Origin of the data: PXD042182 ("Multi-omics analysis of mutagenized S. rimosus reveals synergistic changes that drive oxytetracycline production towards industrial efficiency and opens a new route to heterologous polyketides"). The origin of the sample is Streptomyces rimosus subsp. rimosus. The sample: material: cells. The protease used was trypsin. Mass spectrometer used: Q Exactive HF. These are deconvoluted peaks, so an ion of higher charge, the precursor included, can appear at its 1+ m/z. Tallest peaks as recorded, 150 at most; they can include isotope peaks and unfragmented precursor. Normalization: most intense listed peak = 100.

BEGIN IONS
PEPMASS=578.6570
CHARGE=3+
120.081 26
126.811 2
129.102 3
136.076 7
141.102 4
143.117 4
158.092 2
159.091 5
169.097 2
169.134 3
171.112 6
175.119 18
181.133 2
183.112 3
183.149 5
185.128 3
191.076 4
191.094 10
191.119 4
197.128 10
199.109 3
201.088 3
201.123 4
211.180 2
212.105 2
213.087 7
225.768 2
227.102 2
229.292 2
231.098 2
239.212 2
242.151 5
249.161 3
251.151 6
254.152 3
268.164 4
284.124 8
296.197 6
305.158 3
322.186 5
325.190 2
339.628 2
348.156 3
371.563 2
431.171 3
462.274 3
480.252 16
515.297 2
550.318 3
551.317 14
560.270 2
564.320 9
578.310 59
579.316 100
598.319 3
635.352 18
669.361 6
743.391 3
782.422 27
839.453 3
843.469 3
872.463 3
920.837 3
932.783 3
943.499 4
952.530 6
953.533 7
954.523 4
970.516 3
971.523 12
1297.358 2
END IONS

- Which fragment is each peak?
  - Imm-F, 120.081
- y1-NH3, 158.092
- y1, 175.119
- b2, 242.151
- y2-NH3, 305.158
- y2, 322.186
- internal FAE, 348.156
- y4, 564.320
- b6, 598.319
- y5, 635.352
- b7, 669.361
- y6, 782.422
- b9, 839.453
- b10, 952.530
- b10+i, 953.533

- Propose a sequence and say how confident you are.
  IQEGVAALGLFAEIFR (confidence 99%)